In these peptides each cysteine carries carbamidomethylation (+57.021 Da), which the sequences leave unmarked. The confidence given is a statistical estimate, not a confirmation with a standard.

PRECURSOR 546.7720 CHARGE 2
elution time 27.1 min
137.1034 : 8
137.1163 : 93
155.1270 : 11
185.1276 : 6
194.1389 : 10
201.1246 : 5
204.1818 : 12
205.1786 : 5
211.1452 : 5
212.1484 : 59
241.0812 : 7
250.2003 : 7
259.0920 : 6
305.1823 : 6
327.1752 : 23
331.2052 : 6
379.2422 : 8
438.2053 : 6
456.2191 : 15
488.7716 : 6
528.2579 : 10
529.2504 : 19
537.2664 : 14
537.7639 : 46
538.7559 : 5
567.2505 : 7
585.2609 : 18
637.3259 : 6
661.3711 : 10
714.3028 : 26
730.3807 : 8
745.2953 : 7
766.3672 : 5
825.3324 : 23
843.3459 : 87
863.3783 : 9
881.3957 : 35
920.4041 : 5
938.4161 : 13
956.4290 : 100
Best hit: K(+8)LEEEEDGK(+8) (99%)
Precursor mass error: -2.1 ppm
Bond coverage: 8 of 8
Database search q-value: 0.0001
Precursor neutral mass: 1091.529 Da
Peaks accounted for:
y(1) +K(+8) 155.13
y(2) +G 212.15
y(3) +D 327.18
y(4) +E 456.22
y(5) +E 585.26
y(6) +E 714.30
y(7) +E 843.35
y(8) +L 956.43
b(2) +K(+8)L 250.20
b(3) +E 379.24
b(5) +EE 637.33
b(6) +E 766.37
b(7) +D 881.40
b(8) +G 938.42
y(1)-H2O 137.12
y(2)-H2O 194.14
y(4)-H2O 438.21
y(5)-H2O 567.25
y(7)-H2O 825.33
b(7)-H2O 863.38
b(8)-H2O 920.40
prec-H2O²⁺ 537.76
int EE-H2O 241.08
int EE 259.09

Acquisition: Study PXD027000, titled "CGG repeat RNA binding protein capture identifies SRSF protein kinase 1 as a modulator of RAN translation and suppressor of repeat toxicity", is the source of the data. Species: Homo sapiens. Recorded for this sample: strain: HEK293T; material: cells; extract: FLAG pull-down of PP7-tagged RNA. Protein cleavage by trypsin. Instrument: Orbitrap Fusion, HCD.